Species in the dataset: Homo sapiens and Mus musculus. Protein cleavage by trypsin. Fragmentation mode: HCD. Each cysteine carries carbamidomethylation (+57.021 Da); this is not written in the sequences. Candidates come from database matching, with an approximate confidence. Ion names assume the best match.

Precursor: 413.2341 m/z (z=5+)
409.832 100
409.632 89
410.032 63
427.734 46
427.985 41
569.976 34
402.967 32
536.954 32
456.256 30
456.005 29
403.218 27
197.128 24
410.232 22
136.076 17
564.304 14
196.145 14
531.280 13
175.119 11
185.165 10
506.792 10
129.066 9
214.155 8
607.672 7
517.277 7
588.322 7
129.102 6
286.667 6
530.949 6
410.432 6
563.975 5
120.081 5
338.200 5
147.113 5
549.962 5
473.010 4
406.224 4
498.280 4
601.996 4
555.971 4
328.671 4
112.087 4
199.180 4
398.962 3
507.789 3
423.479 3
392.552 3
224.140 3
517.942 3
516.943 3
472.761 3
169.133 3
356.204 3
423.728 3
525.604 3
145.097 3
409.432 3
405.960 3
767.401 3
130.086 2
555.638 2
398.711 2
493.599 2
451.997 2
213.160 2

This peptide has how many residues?
A total of 17 residues.

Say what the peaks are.
| m/z | ion |
|---|---|
| 112.087 | imm(R-NH3) |
| 130.086 | y3+++ |
| 136.076 | imm(Y) |
| 175.119 | y1 |
| 185.165 | int LV-CO |
| 213.160 | int LV |
| 214.155 | a2 |
| 224.140 | b2-H2O |
| 286.667 | y5++ |
| 338.200 | y9+++ |
| 356.204 | y6-NH3++ |
| 392.552 | y10+++ |
| 409.632 | prec-H2O^5 |
| 409.832 | prec-NH3^5 |
| 410.032 | prec-NH3^5 isotope |
| 410.232 | prec-NH3^5 2nd isotope |
| 410.432 | prec-NH3^5 3rd isotope |
| 498.280 | y9-NH3++ |
| 506.792 | y9++ |
| 517.277 | b8-NH3++ |
| 536.954 | y13+++ |
| 569.976 | y14+++ |
| 588.322 | y10++ |
| 607.672 | y15+++ |

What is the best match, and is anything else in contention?
QILVNRYYGNIRPSGRR, probability 0.99

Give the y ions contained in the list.
y1, y3, y5, y9, y10, y13, y14 and y15.

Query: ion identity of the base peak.
m/z 409.832 is due to prec-NH3^5, that is, the whole peptide after loss of ammonia.

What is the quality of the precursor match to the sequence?
Calculated m/z 413.2342 implies an error of -0.1 ppm.